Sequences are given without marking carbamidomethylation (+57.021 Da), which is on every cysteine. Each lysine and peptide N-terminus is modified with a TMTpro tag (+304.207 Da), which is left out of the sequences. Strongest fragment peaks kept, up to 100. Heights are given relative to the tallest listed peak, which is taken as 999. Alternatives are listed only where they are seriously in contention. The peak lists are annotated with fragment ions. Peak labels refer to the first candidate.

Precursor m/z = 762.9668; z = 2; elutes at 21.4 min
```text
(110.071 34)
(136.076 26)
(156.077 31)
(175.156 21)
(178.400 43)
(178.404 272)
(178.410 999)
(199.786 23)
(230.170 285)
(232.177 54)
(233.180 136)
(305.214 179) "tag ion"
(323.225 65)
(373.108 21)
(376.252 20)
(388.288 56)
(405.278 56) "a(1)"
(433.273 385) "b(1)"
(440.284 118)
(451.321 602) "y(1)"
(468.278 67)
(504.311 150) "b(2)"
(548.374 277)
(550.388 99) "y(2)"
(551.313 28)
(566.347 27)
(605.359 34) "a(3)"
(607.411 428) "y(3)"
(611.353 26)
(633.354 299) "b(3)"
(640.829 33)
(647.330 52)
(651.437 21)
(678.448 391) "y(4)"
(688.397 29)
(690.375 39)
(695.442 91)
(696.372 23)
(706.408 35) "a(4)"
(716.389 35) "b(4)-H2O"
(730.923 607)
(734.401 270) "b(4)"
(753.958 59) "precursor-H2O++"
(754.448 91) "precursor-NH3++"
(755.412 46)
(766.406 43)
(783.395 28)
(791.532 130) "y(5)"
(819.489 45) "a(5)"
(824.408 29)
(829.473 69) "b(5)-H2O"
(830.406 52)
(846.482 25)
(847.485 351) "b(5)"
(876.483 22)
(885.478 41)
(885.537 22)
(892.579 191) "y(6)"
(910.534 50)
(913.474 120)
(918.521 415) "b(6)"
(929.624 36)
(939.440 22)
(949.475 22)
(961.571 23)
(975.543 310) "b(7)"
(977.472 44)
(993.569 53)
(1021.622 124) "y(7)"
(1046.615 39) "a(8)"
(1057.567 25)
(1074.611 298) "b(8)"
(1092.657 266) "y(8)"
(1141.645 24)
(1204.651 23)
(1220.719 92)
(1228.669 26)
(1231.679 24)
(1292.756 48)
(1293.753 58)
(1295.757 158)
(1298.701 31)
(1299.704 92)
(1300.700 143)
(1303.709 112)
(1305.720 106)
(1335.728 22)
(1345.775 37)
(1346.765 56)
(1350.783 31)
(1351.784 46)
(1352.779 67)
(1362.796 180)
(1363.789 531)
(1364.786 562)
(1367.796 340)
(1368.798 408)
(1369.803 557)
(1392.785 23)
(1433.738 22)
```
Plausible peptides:
* QAETLAGVK, confident, 99%
Modified residues: only the fixed ones
Chemical formula: C55[13C]14H119N13[15N]4O20
Share of listed intensity explained: 40%
Bonds covered: 8 of 8
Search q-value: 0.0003
Precursor neutral mass: 1523.919 Da
Termini: one end was not made by the enzyme

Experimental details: Species of origin: Homo sapiens. The sample: strain: HCT116; material: cell lysate; extract: soluble fraction after 48-58 °C heat gradient; multiplexed treatments: water control, O-acetyl-ADP-ribose, ADP-ribose, nicotinamide, NAD, AMP (1 mM each). Proteolysis was carried out with trypsin. Instrument used: Orbitrap Fusion Lumos. Fragmentation used: HCD.